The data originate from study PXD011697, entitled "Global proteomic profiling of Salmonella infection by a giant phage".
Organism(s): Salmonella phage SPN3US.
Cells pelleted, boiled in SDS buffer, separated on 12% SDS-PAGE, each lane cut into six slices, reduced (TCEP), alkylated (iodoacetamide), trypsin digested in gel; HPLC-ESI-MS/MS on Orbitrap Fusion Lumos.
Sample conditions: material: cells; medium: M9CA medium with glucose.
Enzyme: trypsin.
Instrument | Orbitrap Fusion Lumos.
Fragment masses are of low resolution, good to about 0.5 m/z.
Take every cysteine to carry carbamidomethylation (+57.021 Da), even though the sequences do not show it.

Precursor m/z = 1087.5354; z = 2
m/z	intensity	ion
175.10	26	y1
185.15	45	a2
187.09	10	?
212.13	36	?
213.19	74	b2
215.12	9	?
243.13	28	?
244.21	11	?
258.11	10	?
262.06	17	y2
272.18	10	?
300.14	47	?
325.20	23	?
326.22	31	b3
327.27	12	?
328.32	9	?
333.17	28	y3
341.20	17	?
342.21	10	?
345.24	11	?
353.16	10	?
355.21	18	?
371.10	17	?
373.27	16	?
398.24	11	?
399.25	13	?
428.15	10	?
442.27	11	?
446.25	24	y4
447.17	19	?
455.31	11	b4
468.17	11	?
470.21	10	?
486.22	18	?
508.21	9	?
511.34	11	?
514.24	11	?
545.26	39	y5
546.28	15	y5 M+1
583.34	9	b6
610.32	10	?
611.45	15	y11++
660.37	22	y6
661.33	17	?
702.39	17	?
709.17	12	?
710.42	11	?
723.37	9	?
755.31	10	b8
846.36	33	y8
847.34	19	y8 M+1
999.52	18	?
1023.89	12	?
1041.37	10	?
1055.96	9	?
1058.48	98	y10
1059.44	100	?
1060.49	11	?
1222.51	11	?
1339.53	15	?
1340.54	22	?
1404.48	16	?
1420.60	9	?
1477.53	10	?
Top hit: LVLEGAN(deam)GPTYPDADDVLASR
Confidence: strong
Molecular formula: C94H148N24O35; Explained intensity: 41%; Bonds covered: 14 of 20; Precursor neutral mass: 2173.056 Da; Order not fixed by the main ion series: L1-V2, G5-A6, N7-G8, P9-T10, P12-D13, A14-D15